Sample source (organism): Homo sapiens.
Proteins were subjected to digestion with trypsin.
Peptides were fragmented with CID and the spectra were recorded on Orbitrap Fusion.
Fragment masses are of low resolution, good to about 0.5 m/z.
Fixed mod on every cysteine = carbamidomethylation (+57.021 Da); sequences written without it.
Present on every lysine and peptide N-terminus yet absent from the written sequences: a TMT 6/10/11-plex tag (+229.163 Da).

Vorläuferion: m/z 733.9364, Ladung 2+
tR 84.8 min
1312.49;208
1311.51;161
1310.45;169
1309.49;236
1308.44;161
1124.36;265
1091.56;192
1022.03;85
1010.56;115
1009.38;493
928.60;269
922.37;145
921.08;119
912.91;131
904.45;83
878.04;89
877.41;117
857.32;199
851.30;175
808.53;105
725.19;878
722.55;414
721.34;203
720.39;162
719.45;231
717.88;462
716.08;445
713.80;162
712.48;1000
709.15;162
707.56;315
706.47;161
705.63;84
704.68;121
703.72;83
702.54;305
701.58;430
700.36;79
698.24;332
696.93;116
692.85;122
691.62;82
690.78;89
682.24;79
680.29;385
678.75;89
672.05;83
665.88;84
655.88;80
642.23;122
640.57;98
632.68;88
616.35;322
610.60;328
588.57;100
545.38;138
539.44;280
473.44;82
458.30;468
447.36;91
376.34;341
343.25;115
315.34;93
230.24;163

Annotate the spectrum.
725.19 is precursor-H2O++, 1009.38 is y7+, 458.30 is b2+, 376.34 is y1+, 610.60 is y3+, 616.35 is b4+, 539.44 is y2+, 928.60 is b7+, 721.34 is y4-NH3+, 857.32 is b6+, 1091.56 is b8+, 851.30 is y5+, 922.37 is y6+, 545.38 is b3+, 343.25 is b1+, 1010.56 is y7+ M+1, 315.34 is a1+

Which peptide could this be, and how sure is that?
1. IDSALQAYK	99%

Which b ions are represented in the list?
b1, b2, b3, b4, b6, b7 and b8.

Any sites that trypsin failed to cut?
No, none.

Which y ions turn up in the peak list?
y1, y2, y3, y5, y6 and y7.